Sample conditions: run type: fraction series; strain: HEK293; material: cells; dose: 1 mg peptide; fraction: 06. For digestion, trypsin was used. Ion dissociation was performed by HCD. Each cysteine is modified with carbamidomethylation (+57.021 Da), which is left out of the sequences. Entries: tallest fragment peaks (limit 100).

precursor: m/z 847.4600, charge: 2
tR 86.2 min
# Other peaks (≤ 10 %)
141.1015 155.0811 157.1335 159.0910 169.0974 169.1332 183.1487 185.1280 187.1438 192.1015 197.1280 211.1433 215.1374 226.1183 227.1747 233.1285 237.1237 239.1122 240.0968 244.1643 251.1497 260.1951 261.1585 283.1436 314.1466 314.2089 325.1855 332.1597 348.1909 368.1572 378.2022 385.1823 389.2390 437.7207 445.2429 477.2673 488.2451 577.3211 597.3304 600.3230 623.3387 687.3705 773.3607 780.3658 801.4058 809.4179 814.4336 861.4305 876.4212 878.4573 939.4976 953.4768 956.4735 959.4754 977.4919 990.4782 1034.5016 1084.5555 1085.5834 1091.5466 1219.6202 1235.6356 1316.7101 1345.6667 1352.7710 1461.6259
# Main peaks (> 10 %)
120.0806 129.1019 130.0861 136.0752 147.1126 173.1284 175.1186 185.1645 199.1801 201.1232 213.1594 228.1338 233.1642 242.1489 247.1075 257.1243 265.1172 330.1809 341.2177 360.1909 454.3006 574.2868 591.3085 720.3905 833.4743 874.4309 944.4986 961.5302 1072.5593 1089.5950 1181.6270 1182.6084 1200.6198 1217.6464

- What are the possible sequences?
  YTIVQQQIPSFLQ(+0.98)K
Probability correct: 98%

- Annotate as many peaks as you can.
  147.1126 = y1 +K, 389.2390 = y3 +LQ(+0.98), 623.3387 = y5 +SF, 720.3905 = y6 +P, 833.4743 = y7 +I, 961.5302 = y8 +Q, 1089.5950 = y9 +Q, 1217.6464 = y10 +Q, 1316.7101 = y11 +V, 265.1172 = b2 +YT, 378.2022 = b3 +I, 477.2673 = b4 +V, 129.1019 = y1-18, 130.0861 = y1-17, 944.4986 = y8-17, 1072.5593 = y9-17, 1200.6198 = y10-17, 600.3230 = y10-18^2, 247.1075 = b2-18, 360.1909 = b3-18, 237.1237 = a2, 183.1487 = int IP-28, 185.1645 = int IV-28, 187.1438 = int TI-28, 197.1280 = int TI-18, 211.1433 = int IP, 213.1594 = int IV, 215.1374 = int TI, 228.1338 = int VQ, 233.1642 = int FL-28, 242.1489 = int QI, 257.1243 = int QQ, 261.1585 = int FL, 314.1466 = int PSF-18, 314.2089 = int TIV, 330.1809 = int SFL-18, 332.1597 = int PSF, 341.2177 = int IVQ, 348.1909 = int SFL, 385.1823 = int QQQ, 445.2429 = int IPSF, 574.2868 = int PSFLQ(+0.98), 120.0806 = F immonium, 136.0752 = Y immonium

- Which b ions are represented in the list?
  b2, b3 and b4.

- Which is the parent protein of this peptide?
  Gamma-tubulin complex component 2 (TUBGCP2, Q9BSJ2), residues 432 to 445.